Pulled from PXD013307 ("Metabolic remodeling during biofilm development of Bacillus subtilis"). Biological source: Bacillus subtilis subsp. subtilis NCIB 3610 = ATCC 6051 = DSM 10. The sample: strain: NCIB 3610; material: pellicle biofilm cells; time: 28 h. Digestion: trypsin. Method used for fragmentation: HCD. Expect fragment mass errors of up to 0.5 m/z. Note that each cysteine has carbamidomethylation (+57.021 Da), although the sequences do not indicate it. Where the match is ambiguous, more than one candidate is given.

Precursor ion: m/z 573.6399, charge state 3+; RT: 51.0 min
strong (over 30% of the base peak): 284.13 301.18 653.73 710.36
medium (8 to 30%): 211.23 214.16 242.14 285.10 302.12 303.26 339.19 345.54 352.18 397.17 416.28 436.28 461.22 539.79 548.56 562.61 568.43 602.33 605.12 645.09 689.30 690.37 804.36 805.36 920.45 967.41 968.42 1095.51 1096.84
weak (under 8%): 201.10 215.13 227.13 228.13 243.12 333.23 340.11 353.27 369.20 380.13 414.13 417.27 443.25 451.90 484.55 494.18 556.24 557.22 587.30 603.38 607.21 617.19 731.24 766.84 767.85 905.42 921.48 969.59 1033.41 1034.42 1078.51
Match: WNLPIQYDSWIKR
Chance of being right: 99%
PTMs: none; Molecular formula: C82H119N21O20; Precursor error: +2.2 ppm; Explained intensity: 52%; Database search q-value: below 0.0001; Source protein: Uncharacterized methyltransferase YcgJ (ycgJ, O31474); Measured neutral mass: 1717.898 Da; Order taken from the database: I11-R13
Interpreted peaks:
mz,ion
284.13,b(2)-NH3
301.18,b(2)
397.17,b(3)-NH3
414.13,b(3)
416.28,y(3)
417.27,y(3) isotope
494.18,b(4)-NH3
548.56,y(8)^2
602.33,y(4)
603.38,y(4) isotope
605.12,y(9)^2
607.21,b(5)-NH3
653.73,y(10)^2
689.30,y(5)
690.37,y(5) isotope
710.36,y(11)^2
766.84,y(12)^2
804.36,y(6)
805.36,y(6) isotope
967.41,y(7)
1078.51,y(8)-NH3
1095.51,y(8)